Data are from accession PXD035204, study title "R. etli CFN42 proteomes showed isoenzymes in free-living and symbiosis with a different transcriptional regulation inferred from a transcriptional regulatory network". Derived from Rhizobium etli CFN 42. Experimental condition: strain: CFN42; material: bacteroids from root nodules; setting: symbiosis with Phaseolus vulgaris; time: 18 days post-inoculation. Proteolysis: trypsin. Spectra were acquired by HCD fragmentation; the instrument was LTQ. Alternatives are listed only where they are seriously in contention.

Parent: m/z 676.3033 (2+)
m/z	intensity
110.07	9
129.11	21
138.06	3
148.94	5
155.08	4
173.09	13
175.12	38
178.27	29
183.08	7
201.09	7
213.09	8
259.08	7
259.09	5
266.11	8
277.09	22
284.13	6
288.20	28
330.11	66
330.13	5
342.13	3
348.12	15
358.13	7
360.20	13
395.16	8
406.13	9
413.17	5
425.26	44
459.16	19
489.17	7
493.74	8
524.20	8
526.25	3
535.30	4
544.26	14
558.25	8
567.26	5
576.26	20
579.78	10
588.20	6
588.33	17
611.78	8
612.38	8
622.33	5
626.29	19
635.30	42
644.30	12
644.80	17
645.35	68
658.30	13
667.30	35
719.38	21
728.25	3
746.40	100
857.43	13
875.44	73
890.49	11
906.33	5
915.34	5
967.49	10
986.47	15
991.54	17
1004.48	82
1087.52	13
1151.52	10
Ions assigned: {"y1+": 175.12, "y2+": 288.20, "y3+": 425.26, "y4+": 588.33, "y5+": 645.35, "y6+": 746.40, "y7+": 875.44, "y8+": 1004.48, "y9+": 1151.52, "y9++": 576.26, "y10++": 611.78, "b2+": 201.09, "b3+": 348.12, "y7-H2O+": 857.43, "y8-H2O+": 986.47, "y8-H2O++": 493.74, "y9-CH4SO+": 1087.52, "y9-CH4SO++": 544.26, "y9-H2O++": 567.26, "y10-CH4SO++": 579.78, "b2-H2O+": 183.08, "b3-CH4SO+": 284.13, "b3-H2O+": 330.11, "b4-CH4SO+": 413.17, "b4-H2O+": 459.16, "b5-H2O+": 588.20, "a2+": 173.09, "precursor-CH4SO++": 644.30, "precursor-H2O++": 667.30, "M[Oxidation]E-H2O internal": 259.08, "EE internal": 259.09, "M[Oxidation]E internal": 277.09, "M[Oxidation]EE internal": 406.13, "imm. H": 110.07, "precursor-CH4SO++ isotope": 644.80}
Shortlist:
  EAM[Oxidation]EETGYHLR | 0.99
Chemical formula: C56H86N16O21S; Theoretical neutral mass: 1350.5874 Da; Error: +3.4 ppm; Explained intensity: 73%; Cleavages seen: 10 of 10; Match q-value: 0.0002; From protein: GDP-mannose pyrophosphatase (RHE_CH01485, Q2KA48); Protein positions: 102-112; Observed mass: 1350.592 Da; Order not fixed by the main ion series: none